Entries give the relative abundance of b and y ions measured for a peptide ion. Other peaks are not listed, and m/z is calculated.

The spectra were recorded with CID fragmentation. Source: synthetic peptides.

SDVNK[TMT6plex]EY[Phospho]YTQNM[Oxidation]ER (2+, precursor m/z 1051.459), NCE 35
	304.162|2 y2
	416.178|1 b4
	451.197|1 y3
	565.240|4 y4
	573.258|1 b7(2+)
	693.298|3 y5
	769.342|4 b10(2+)
	773.435|12 b5
	794.346|10 y6
	843.873|9 y10(2+)
	899.881|1 b12(2+)
	900.895|9 y11(2+)
	902.478|19 b6
	950.429|100 y12(2+)
	957.409|9 y7
	964.403|8 b13(2+)
	1007.943|27 y13(2+)
	1145.508|8 b7
	1200.439|7 y8
	1308.571|6 b8
	1329.482|2 y9
	1409.619|3 b9
	1537.677|6 b10
	1651.720|3 b11
	1798.756|2 b12
	1927.798|5 b13

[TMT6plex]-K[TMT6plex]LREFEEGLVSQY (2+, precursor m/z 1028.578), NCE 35
	310.140|1 y2
	397.172|2 y3
	587.428|11 b1
	609.324|3 y5
	631.387|29 b6(2+)
	666.346|3 y6
	678.825|4 y11(2+)
	695.908|41 b7(2+)
	700.512|24 b2
	724.419|39 b8(2+)
	735.367|4 y12(2+)
	780.961|74 b9(2+)
	795.388|2 y7
	830.495|90 b10(2+)
	856.613|12 b3
	874.011|27 b11(2+)
	924.431|23 y8
	938.041|100 b12(2+)
	985.656|16 b4
	1071.499|1 y9
	1132.724|5 b5
	1200.542|1 y10
	1261.767|12 b6
	1356.643|5 y11
	1390.809|11 b7
	1447.831|3 b8
	1469.727|4 y12
	1560.915|6 b9
	1659.983|8 b10
	1747.015|2 b11

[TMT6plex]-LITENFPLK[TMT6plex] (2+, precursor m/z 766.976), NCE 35
	343.254|38 b1
	376.276|34 y1
	456.338|33 b2
	489.360|4 y2
	539.311|3 y7(2+)
	557.386|16 b3
	586.413|100 y3
	686.429|33 b4
	733.481|28 y4
	800.472|43 b5
	847.524|35 y5
	947.540|60 b6
	976.567|18 y6
	1044.593|4 b7
	1077.614|58 y7
	1157.677|16 b8
	1190.698|36 y8

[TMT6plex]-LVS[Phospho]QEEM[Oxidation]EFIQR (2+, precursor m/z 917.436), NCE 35
	303.178|16 y2
	343.254|77 b1
	416.262|30 y3
	442.323|84 b2
	484.729|8 y7(2+)
	549.250|3 y8(2+)
	563.330|97 y4
	609.321|2 b3
	613.280|19 y9(2+)
	692.373|19 y5
	737.380|4 b4
	746.313|16 y11(2+)
	839.408|87 y6
	866.422|58 b5
	968.451|77 y7
	995.465|31 b6
	1097.493|43 y8
	1142.500|10 b7
	1225.552|100 y9
	1271.543|39 b8
	1392.550|36 y10
	1418.611|40 b9
	1491.619|15 y11
	1531.695|24 b10
	1659.754|13 b11

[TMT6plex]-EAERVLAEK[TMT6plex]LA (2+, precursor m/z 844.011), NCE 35
	359.213|9 b1
	430.250|5 b2
	499.795|1 b7(2+)
	559.292|15 b3
	560.397|37 y3
	564.317|6 b8(2+)
	564.869|34 y8(2+)
	629.390|6 y9(2+)
	664.909|91 y10(2+)
	689.440|10 y4
	715.394|12 b4
	742.945|63 b9(2+)
	760.477|18 y5
	799.488|100 b10(2+)
	814.462|30 b5
	873.561|14 y6
	927.546|8 b6
	972.629|18 y7
	998.583|10 b7
	1127.626|39 b8
	1128.730|27 y8
	1257.773|2 y9
	1328.810|7 y10